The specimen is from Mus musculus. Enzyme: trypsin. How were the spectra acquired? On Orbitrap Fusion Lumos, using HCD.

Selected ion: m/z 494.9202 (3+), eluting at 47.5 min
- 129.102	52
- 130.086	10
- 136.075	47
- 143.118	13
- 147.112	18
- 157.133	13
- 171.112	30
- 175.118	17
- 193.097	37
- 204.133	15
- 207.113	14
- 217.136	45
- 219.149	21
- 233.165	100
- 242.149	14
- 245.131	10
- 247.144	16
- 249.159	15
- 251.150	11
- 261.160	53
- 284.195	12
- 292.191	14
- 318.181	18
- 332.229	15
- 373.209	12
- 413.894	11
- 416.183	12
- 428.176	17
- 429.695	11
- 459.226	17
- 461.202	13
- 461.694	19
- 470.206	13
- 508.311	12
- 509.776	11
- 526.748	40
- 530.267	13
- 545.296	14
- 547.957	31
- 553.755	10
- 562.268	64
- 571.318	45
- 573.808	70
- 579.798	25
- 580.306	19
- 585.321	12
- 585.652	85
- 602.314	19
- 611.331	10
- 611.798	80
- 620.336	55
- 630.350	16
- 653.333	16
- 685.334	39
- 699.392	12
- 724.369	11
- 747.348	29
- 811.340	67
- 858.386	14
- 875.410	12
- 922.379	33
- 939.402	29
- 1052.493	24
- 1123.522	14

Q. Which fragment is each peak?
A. {"y1": 147.11, "y2": 204.13, "y3": 332.23, "y7": 811.34, "y8": 939.40, "y8^2": 470.21, "y9": 1052.49, "y9^2": 526.75, "y10": 1123.52, "y10^2": 562.27, "y11^2": 611.80, "y12^2": 685.33, "b2": 261.16, "y1-H2O": 129.10, "y1-NH3": 130.09, "y7-CH4SO": 747.35, "y8-CH4SO": 875.41, "y8-NH3": 922.38, "y8-H2O^2": 461.20, "y8-NH3^2": 461.69, "y10-CH4SO^2": 530.27, "y10-NH3^2": 553.76, "y11-CH4SO^2": 579.80, "y12-CH4SO^2": 653.33, "a2": 233.17, "VAL internal": 284.20, "FVA internal": 318.18}

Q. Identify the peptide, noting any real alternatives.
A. LFVALQGC[Carbamidomethyl]M[Oxidation]DKGK - near certain, 99%